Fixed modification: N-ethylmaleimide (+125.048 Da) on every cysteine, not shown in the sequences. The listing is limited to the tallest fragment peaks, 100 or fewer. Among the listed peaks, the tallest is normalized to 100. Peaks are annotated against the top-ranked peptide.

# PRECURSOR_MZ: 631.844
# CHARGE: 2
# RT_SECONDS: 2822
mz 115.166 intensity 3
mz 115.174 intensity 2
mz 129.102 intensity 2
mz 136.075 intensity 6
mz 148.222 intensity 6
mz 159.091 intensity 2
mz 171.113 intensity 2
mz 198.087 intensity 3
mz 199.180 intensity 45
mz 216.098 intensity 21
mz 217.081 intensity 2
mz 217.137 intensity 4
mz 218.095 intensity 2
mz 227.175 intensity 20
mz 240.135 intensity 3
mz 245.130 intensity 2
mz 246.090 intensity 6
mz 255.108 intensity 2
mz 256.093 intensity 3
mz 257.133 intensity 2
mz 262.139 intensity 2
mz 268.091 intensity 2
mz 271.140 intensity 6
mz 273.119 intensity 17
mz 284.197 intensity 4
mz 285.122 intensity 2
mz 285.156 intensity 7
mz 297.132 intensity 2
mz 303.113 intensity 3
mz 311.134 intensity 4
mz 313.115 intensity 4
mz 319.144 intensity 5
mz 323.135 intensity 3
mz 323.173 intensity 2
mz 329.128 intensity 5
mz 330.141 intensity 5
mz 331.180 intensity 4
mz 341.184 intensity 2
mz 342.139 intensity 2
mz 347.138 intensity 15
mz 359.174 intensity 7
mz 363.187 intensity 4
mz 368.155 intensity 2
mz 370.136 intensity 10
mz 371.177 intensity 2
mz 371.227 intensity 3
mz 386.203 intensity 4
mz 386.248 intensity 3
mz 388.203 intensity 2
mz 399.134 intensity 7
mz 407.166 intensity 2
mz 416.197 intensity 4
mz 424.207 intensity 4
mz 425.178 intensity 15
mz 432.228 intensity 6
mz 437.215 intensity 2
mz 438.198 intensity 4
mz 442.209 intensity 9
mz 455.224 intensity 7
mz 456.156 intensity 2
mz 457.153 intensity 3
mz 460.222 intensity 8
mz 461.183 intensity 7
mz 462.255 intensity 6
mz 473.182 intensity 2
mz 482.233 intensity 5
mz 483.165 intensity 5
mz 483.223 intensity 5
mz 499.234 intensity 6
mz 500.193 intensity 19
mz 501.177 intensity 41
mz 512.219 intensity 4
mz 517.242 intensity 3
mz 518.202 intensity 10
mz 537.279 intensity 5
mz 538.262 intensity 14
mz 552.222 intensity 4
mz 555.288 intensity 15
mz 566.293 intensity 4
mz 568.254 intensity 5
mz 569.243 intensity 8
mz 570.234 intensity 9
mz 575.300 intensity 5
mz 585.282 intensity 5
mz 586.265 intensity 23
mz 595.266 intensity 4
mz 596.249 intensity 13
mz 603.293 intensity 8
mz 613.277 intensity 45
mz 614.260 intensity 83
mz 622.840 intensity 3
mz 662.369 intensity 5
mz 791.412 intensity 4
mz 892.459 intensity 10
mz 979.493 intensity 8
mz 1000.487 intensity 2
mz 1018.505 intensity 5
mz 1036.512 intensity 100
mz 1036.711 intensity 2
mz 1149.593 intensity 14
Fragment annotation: 262.14 [y2 +DK], 363.19 [y3 +T], 462.26 [y4 +V], 662.37 [y6 +SI], 791.41 [y7 +E], 892.46 [y8 +T], 979.49 [y9 +S], 1036.51 [y10 +G], 1149.59 [y11 +L], 575.30 [y11²⁺], 227.18 [b2 +IL], 284.20 [b3 +G], 371.23 [b4 +S], 129.10 [y1-H2O], 323.17 [y6-NH3²⁺], 1018.51 [y10-H2O], 566.29 [y11-H2O²⁺], 199.18 [a2], 622.84 [precursor-H2O²⁺]
Proposed sequence: ILGSTESIVTDK
Assignment confidence: firm, 99%
Modified residues: none; Chemical formula: C54H95N13O21; Monoisotopic mass: 1261.6765 Da; Intensity explained: 29%; Backbone bonds with an ion: 9 of 11; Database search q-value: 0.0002; Measured neutral mass: 1261.673 Da; Specificity: one end was not made by the enzyme; Residues the ladder does not order: S7-I8, D11-K12

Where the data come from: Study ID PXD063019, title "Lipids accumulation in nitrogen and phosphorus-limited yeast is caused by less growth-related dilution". Species listed for the study: Yarrowia lipolytica and Rhodotorula toruloides. The sample: strain: IFO0880; material: cells; method: label-free data-dependent acquisition, Orbitrap Fusion Lumos. The peptides result from digestion with trypsin. Ions fragmented via HCD.